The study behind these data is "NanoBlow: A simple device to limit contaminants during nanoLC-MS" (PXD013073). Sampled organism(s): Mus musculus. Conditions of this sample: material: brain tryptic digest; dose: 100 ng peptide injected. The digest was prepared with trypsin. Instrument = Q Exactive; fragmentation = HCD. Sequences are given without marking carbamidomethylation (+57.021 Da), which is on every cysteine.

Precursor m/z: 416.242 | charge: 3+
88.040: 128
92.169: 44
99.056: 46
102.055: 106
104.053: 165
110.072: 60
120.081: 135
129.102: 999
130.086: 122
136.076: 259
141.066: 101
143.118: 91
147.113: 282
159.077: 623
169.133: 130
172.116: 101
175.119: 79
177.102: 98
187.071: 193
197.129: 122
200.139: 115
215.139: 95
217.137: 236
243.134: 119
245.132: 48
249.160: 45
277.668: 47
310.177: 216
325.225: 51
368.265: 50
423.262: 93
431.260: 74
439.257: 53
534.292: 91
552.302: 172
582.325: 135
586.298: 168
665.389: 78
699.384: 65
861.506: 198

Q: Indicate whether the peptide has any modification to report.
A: No reportable modification.

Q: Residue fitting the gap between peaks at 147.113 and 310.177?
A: A residue mass of 163.063, that of tyrosine (Y), matches the observed gap of 163.064.

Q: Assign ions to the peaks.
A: 147.113: y1 +K, 310.177: y2 +Y, 423.262: y3 +L, 552.302: y4 +E, 665.389: y5 +I, 861.506: y7 +PV, 431.260: y7++, 187.071: b2 +DA, 582.325: b6, 129.102: y1-H2O, 130.086: y1-NH3, 534.292: y4-H2O, 88.040: a1, 159.077: a2, 169.133: internal PV-CO, 197.129: internal PV, 200.139: internal AK, 215.139: internal IE-CO, 243.134: internal IE, 325.225: internal KPV, 439.257: internal PVIE, 102.055: Imm-E, 136.076: Imm-Y

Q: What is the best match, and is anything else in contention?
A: DAAKPVIELYK [99%]

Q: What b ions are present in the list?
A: b2 and b6.

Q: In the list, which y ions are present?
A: y1, y2, y3, y4, y5 and y7.